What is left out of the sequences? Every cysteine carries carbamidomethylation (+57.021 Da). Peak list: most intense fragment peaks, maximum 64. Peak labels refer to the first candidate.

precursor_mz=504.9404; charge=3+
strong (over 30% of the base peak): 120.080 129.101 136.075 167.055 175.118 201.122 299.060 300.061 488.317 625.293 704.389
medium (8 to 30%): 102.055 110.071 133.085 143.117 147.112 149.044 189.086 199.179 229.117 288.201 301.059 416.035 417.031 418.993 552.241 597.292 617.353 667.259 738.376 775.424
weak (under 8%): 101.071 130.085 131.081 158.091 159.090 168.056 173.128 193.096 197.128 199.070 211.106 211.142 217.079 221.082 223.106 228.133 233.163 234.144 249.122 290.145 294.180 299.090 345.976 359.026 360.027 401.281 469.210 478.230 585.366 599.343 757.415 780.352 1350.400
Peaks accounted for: 102.055 (Imm-E) | 120.080 (Imm-F) | 136.075 (Imm-Y) | 158.091 (y1-NH3) | 173.128 (internal SI-CO) | 175.118 (y1) | 189.086 (internal SE-CO) | 199.070 (internal SE-H2O) | 201.122 (internal SI) | 217.079 (internal SE) | 288.201 (y2) | 401.281 (y3) | 478.230 (b4) | 488.317 (y4) | 599.343 (y5-H2O) | 617.353 (y5) | 625.293 (b5) | 704.389 (y6) | 738.376 (b6) | 757.415 (y7-H2O) | 775.424 (y7)
First choice: KYDAFLASESILR (prob. 0.99)
Molecular formula: C69H109N17O21; Calculated mass: 1511.7984 Da; Intensity explained: 49%; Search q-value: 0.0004; Protein: Large ribosomal subunit protein uL1 (rpl10a, Q86L05); Location: 106-118; Taxon: Dictyostelium discoideum; Observed mass: 1511.799 Da

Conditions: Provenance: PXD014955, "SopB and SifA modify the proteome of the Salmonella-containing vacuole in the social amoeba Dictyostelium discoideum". The study covers Dictyostelium discoideum and Salmonella enterica subsp. enterica serovar Typhimurium str. 14028S. The sample: fraction: gel slice 3. For digestion, trypsin was used. Measured on Q Exactive (HCD).